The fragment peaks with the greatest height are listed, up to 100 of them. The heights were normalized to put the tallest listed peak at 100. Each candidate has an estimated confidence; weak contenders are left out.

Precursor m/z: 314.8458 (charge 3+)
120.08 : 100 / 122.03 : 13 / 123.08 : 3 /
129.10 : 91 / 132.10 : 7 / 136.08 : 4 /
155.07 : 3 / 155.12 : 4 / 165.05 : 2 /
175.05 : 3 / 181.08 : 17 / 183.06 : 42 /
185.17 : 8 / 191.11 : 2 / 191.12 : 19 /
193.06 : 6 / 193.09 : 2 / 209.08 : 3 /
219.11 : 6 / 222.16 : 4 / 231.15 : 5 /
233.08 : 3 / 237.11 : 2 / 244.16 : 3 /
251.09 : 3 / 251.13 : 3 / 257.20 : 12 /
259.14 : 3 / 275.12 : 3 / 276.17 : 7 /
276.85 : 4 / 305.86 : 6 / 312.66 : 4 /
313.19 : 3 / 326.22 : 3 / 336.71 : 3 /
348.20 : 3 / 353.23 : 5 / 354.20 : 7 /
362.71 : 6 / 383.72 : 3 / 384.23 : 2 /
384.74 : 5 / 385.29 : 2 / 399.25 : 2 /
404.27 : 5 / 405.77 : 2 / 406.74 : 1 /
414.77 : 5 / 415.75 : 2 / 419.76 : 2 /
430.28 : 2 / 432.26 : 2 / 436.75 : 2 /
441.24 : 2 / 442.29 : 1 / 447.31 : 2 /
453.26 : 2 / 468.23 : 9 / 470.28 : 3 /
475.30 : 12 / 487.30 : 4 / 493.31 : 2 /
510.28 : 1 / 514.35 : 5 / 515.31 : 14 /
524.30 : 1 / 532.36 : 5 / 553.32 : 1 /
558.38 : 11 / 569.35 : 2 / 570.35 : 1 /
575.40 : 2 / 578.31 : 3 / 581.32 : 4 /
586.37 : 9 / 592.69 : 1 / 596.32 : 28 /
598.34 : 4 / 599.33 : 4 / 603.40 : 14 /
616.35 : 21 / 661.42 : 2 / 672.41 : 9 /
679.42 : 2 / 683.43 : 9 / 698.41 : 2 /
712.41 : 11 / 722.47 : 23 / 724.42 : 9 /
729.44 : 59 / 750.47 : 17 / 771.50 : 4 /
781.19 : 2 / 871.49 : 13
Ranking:
1. AFKKKFAC (99%)
PTMs: none; Molecular formula: C45H71N11O9S; Mass error: -0.1 ppm
Assigned peaks: y(1) = 122.03, y(2) = 193.06, y(4) = 468.23, y(5) = 596.32, y(6) = 724.42, y(6)^2 = 362.71, y(7) = 871.49, b(2) = 219.11, b(4) = 475.30, b(5) = 603.40, b(6) = 750.47, y(2)-H2O = 175.05, y(6)-NH3^2 = 354.20, b(5)-NH3 = 586.37, a(2) = 191.12, a(4) = 447.31, a(5) = 575.40, a(6) = 722.47, int. KKK = 385.29, int. FKK = 404.27, int. FKKK = 532.36, Imm-F = 120.08

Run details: The specimen is from Homo sapiens. Sample details: material: lung tumor tissue; clinical group: non-small cell lung carcinoma; extract: MHC class I immunoprecipitation (W6/32), eluted peptides. The experiment did not involve protease digestion of the sample. Instrument | orbitrap.